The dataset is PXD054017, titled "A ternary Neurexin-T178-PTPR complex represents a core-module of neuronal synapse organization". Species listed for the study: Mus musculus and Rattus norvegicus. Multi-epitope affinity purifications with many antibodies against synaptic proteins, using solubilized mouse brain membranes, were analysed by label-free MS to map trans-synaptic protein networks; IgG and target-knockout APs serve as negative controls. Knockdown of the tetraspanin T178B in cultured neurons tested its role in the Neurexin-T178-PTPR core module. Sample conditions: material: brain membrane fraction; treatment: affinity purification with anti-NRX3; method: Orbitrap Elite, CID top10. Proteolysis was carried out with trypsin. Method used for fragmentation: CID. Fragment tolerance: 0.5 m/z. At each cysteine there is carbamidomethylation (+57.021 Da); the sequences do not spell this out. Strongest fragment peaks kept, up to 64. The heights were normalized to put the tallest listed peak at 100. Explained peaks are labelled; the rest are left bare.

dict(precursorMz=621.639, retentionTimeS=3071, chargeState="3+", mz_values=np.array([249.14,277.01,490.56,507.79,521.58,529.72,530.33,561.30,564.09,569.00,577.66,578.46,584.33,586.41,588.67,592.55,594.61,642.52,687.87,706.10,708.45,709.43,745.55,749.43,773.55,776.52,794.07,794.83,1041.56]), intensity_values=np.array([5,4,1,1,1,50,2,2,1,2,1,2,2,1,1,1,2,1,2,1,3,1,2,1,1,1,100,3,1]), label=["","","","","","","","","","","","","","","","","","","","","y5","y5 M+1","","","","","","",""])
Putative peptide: LEFHN(+0.98)IETGIM(+15.99)TERR - 0.35; else another sequence or form - 0.65